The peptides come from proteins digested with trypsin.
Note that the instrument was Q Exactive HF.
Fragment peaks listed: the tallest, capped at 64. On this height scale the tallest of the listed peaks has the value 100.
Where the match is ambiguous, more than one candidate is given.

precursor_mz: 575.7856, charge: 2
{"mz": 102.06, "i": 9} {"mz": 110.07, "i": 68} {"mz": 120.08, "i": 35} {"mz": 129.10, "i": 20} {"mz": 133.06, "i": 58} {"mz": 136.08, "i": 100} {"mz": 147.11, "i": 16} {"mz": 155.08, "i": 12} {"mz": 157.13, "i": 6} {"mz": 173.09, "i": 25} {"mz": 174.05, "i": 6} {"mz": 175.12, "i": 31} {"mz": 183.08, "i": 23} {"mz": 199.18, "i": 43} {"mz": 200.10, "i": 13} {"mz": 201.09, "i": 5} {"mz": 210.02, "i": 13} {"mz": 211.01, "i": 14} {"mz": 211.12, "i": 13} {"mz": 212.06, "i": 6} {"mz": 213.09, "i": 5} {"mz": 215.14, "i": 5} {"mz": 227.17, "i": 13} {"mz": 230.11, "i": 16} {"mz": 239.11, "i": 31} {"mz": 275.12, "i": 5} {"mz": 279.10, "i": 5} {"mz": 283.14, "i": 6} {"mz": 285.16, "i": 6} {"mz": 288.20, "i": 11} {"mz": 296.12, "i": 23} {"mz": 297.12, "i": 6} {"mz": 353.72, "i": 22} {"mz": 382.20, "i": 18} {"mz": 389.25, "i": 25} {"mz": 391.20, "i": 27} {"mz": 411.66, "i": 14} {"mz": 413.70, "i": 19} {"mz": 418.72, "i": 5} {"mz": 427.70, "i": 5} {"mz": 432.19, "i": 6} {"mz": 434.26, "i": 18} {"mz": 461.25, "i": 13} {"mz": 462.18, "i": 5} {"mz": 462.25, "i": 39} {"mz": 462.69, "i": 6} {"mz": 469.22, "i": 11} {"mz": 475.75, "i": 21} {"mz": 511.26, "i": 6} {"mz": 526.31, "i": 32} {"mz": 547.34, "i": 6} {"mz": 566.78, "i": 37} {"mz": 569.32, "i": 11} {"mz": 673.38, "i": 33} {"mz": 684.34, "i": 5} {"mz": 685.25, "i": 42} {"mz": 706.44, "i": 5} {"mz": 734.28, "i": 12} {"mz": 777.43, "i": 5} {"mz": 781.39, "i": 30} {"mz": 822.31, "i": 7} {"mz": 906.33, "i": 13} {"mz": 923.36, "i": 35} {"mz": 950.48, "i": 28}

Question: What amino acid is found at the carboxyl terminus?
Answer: R = arginine.

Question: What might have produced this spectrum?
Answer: EAGGYFHTLR (confidence 0.99)

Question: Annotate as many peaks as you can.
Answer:
136.08  immonium Y
110.07  immonium H
566.78  prec-H2O^2+
120.08  immonium F
673.38  y5
526.31  y4
175.12  y1
239.11  internal HT
950.48  y8
389.25  y3
173.09  a2
183.08  b2-H2O
475.75  y8^2+
230.11  a3
211.12  internal HT-CO
288.20  y2
102.06  a1
297.12  b4-H2O
511.26  y9^2+
432.19  b8^2+
418.72  y6^2+
201.09  b2
215.14  internal TL

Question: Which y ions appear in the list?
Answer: y1, y2, y3, y4, y5, y6, y8 and y9.

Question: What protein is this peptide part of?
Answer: Phosphatidylinositide phosphatase SAC2 (Inpp5f, Q8CDA1), residues 700 to 709.